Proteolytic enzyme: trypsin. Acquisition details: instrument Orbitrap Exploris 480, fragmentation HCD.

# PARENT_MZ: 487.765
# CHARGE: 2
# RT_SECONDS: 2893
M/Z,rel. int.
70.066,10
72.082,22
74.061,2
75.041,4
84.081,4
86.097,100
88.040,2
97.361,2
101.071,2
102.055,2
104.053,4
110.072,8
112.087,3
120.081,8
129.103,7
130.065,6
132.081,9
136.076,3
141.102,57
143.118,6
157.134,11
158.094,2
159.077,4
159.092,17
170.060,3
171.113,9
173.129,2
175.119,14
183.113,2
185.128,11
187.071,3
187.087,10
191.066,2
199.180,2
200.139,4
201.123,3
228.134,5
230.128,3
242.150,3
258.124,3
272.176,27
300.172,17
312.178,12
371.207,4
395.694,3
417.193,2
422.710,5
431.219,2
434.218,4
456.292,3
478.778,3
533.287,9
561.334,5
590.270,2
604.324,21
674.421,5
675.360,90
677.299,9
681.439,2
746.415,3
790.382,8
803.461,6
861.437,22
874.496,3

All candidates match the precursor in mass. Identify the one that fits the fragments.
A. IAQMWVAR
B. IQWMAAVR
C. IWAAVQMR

C = IWAAVQMR. Matched b and y ions by option: 4 for A, 4 for B and 9 for C.

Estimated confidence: secure
Ions assigned: 72.082 (Imm-V) | 86.097 (Imm-L/I) | 101.071 (Imm-Q) | 104.053 (Imm-M) | 112.087 (Imm-R-NH3) | 143.118 (int(AV-CO)) | 158.094 (y1-NH3) | 159.092 (Imm-W) | 171.113 (int(AV)) | 175.119 (y1) | 200.139 (int(VQ-CO)) | 228.134 (int(VQ)) | 230.128 (int(WA-CO)) | 242.150 (int(AAV)) | 258.124 (int(WA)) | 272.176 (a2) | 300.172 (b2) | 371.207 (b3) | 417.193 (y3-NH3) | 422.710 (y7-NH3++) | 431.219 (y7++) | 434.218 (y3) | 533.287 (y4) | 604.324 (y5) | 675.360 (y6) | 861.437 (y7)